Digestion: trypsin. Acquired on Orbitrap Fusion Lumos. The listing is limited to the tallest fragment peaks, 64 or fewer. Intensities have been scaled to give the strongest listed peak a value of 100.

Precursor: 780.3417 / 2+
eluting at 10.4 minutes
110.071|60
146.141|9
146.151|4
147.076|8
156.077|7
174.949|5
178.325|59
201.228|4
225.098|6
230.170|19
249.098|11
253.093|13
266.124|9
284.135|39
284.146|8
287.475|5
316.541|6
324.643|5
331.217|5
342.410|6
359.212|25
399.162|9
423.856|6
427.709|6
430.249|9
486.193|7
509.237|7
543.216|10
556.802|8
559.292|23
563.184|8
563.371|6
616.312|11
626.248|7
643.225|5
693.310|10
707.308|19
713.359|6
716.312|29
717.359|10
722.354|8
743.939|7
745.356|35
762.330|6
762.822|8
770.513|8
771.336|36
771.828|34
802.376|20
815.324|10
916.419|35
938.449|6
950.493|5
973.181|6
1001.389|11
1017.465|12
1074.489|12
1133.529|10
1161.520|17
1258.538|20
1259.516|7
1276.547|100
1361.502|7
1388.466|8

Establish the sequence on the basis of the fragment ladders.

The precursor at m/z 780.3417, charge 2+, has a neutral mass of 1558.669 Da.

y ladder as read from the C-terminus, with water plus a proton (19.018) as the base:
y1 147.076: +128.058 = Q
y2 284.135: +137.059 = H
y3 399.162: +115.027 = D
y4 486.193: +87.031 = S
y5 543.216: +57.023 = G
y(n) 815.324: +272.108 = a stretch of undetermined residues
y(n) 1001.389: +186.065 = possibly W, or A + D, or E + G
Last y ion to MH+: 558.29 = a stretch of undetermined residues

From the N-terminus, the b series, with one proton (1.007) as its origin:
b1 359.212: +358.205 = E with the terminal +229.16
b2 430.249: +71.037 = A
b3 559.292: +129.043 = E
b4 616.312: +57.020 = G
b5 745.356: +129.044 = E
b6 802.376: +57.020 = G
b7 916.419: +114.043 = N
b8 1017.465: +101.046 = T
b9 1074.489: +57.024 = G
b10 1161.520: +87.031 = S
b11 1276.547: +115.027 = D
Interval from the last b ion to the full peptide (MH+ less H2O): 265.12 = possibly H + Q

For the matched peptide, (+229.16)-EAEGEGNTGSDHQ, the calculated mass is 1558.670 Da.

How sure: 99%
Ions assigned:
| m/z | ion |
|---|---|
| 110.071 | Imm-H |
| 147.076 | y1 |
| 225.098 | DH-28 internal |
| 230.170 | whole tag |
| 253.093 | DH internal |
| 266.124 | y2-18 |
| 284.135 | y2 |
| 331.217 | a1 |
| 359.212 | b1 |
| 399.162 | y3 |
| 430.249 | b2 |
| 486.193 | y4 |
| 543.216 | y5 |
| 559.292 | b3 |
| 616.312 | b4 |
| 626.248 | y6-18 |
| 707.308 | b12^2 |
| 717.359 | a5 |
| 745.356 | b5 |
| 771.336 | p-18^2 |
| 771.828 | p-17^2 |
| 802.376 | b6 |
| 815.324 | y8 |
| 916.419 | b7 |
| 1001.389 | y10 |
| 1017.465 | b8 |
| 1074.489 | b9 |
| 1133.529 | a10 |
| 1161.520 | b10 |
| 1258.538 | b11-18 |
| 1259.516 | b11-17 |
| 1276.547 | b11 |